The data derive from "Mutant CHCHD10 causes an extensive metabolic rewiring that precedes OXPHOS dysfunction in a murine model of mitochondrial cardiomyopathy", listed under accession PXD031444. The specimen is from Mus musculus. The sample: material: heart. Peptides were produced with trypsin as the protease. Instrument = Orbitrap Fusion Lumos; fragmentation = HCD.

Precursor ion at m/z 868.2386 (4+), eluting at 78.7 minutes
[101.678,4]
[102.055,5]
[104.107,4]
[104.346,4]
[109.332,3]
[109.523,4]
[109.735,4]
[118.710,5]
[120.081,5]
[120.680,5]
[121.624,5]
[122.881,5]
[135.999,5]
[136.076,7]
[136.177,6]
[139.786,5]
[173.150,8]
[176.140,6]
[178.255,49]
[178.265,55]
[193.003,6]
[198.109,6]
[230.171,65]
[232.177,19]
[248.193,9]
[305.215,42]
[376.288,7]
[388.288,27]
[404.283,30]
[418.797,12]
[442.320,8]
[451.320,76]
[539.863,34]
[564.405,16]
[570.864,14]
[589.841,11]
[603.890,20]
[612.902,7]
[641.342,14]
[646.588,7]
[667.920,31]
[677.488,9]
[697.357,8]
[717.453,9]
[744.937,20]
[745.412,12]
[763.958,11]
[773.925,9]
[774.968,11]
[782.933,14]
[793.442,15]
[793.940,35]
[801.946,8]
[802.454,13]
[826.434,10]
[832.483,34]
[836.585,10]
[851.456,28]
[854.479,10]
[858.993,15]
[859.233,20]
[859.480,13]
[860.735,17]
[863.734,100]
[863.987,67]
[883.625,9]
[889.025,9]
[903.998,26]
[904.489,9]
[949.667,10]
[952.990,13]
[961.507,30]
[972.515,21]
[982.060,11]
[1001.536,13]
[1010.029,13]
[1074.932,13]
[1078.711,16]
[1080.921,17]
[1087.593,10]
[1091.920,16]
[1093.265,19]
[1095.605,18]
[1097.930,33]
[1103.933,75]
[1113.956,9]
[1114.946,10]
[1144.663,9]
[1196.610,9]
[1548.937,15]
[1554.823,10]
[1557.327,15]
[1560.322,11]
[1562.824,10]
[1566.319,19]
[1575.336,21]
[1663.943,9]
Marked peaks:
| m/z | ion |
|---|---|
| 451.32 | y1 +K[TMTpro] |
| 883.63 | y2 +K[TMTpro] |
| 442.32 | y2++ |
| 570.86 | y4++ +QE |
| 763.96 | y8++ |
| 904.00 | y10++ +LE[Cation:K] |
| 961.51 | y11++ +D |
| 641.34 | y11+++ |
| 1196.61 | y15++ |
| 404.28 | b1 +[TMTpro]-V |
| 836.59 | b2 +K[TMTpro] |
| 418.80 | b2++ |
| 949.67 | b3 +L |
| 1078.71 | b4 +E |
| 539.86 | b4++ |
| 603.89 | b5++ +Q |
| 667.92 | b6++ +Q |
| 717.45 | b7++ +V |
| 1548.94 | b8 +D |
| 774.97 | b8++ |
| 1663.94 | b9 +D |
| 832.48 | b9++ |
| 889.03 | b10++ +L |
| 972.52 | b11++ +E[Cation:K] |
| 952.99 | y11-NH3++ |
| 1010.03 | y12-H2O++ |
| 376.29 | a1 |
| 863.73 | precursor-H2O++++ |
| 863.99 | precursor-NH3++++ |
| 102.06 | immonium E |
| 305.22 | intact tag |
Peptide call: [TMTpro]-VK[TMTpro]LEQQVDDLEGSLEQEK[TMTpro]K[TMTpro] plus a potassium ion in place of a proton (+37.956 Da), site not determined - 90%